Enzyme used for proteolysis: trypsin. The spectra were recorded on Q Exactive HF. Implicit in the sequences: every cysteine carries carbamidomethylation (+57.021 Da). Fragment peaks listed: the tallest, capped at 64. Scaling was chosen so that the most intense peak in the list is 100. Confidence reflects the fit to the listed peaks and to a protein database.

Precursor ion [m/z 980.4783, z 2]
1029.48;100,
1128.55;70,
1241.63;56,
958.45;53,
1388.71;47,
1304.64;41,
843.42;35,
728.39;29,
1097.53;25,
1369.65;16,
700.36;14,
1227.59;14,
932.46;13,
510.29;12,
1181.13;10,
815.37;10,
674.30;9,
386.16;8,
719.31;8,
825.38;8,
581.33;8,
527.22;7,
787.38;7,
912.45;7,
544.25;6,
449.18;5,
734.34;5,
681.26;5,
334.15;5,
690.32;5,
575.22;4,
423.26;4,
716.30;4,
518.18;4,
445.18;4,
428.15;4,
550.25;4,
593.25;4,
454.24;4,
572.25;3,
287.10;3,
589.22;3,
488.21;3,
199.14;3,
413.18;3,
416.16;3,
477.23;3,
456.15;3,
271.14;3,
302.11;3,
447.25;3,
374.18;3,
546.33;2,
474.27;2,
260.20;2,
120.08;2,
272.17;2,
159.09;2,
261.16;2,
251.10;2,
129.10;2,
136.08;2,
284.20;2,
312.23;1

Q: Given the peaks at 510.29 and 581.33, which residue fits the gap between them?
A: The residue matching the gap of 71.04 is alanine (A), residue mass 71.04.

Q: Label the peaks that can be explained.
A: [(1029.48, "y9"), (1128.55, "y10"), (1241.63, "y11"), (958.45, "y8"), (1388.71, "y12"), (843.42, "y7"), (728.39, "y6"), (510.29, "y4"), (815.37, "b7-NH3"), (386.16, "b4"), (719.31, "b6"), (581.33, "y5"), (544.25, "a5"), (334.15, "int WF"), (423.26, "y3"), (572.25, "b5"), (287.10, "int GND"), (416.16, "int NDW"), (271.14, "b3"), (302.11, "int DW"), (260.20, "y2"), (120.08, "F immonium"), (159.09, "W immonium"), (261.16, "int FL"), (251.10, "int SY"), (129.10, "a2"), (136.08, "Y immonium"), (284.20, "int LVA")]

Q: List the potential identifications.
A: VGNDWFLVAN[+0.9840]DFASYLK
Match confidence: near certain

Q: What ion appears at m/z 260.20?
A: The peak at m/z 260.20 is y2: the last 2 residues (LK), charge 1+.

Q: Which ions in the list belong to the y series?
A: y2, y3, y4, y5, y6, y7, y8, y9, y10, y11 and y12.